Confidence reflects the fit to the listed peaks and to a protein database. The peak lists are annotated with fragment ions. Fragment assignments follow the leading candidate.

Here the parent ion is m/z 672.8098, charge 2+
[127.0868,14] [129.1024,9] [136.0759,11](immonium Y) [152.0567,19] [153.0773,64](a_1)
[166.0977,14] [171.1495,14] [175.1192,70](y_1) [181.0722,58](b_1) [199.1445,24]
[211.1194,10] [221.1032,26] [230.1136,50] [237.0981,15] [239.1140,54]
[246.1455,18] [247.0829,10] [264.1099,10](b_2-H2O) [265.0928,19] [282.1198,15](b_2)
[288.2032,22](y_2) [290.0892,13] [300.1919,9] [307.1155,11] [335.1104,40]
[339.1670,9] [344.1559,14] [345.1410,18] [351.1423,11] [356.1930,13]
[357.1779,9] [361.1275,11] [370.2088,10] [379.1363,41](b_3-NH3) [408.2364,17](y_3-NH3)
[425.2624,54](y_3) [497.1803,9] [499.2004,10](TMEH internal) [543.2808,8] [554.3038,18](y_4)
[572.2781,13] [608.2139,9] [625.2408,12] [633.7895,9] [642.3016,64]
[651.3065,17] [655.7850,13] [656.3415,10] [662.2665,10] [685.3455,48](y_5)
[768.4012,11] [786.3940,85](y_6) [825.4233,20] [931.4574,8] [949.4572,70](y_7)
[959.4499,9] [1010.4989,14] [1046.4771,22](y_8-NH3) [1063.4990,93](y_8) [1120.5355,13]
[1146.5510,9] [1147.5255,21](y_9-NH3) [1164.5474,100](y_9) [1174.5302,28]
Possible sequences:
- [Carbamyl]-HTNYTMEHIR | 0.99
Modified residues: carbamylation on the N-terminus; Bonds covered: 9 of 9; Order not fixed by the main ion series: none

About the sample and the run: Taxon: Homo sapiens. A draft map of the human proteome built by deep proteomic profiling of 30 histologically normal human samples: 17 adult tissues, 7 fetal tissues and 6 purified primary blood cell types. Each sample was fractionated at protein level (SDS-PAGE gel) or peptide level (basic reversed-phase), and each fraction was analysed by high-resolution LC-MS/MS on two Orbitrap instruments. Recorded for this sample: clinical group: histologically normal; time: adult; material: monocytes; extract: basic reversed-phase peptide fractionation; method: basic reversed-phase fractionation, LTQ Orbitrap Elite; fraction: 21. Proteolytic enzyme: trypsin. Fragmentation method: HCD.